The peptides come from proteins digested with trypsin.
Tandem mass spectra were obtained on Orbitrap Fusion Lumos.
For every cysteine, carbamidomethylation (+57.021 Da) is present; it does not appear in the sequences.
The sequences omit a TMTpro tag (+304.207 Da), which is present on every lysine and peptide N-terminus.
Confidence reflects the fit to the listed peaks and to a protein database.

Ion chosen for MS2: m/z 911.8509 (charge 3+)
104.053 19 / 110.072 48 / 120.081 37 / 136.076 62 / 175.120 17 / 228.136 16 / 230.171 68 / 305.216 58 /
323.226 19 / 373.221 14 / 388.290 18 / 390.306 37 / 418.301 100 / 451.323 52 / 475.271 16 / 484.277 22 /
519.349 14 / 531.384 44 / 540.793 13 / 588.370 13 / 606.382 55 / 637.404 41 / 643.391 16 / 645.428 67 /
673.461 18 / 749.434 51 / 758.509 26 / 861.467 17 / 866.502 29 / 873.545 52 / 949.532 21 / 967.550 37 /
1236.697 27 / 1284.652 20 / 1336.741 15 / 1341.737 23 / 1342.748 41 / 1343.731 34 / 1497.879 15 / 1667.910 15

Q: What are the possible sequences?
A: LINIDFTDPDESKWK [0.99]

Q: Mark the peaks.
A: 120.08 is imm. F, 228.14 is internal IN, 305.22 is whole tag, 390.31 is a1, 418.30 is b1, 451.32 is y1, 531.38 is b2, 637.40 is y2, 643.39 is y5++, 645.43 is b3, 749.43 is y7++, 758.51 is b4, 861.47 is internal PDESK, 873.55 is b5, 1236.70 is b8, 1497.88 is y7

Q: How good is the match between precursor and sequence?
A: The expected m/z is 911.8475, making the error +3.7 ppm.

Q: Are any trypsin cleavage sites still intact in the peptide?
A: Yes; the enzyme missed 1, after K13.

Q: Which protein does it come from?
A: Prolyl endopeptidase (Prep, Q9QUR6), residues 313 to 327.

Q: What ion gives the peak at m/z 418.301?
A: Ion b1 is the peak at m/z 418.301: the first residue (L), charge 1+.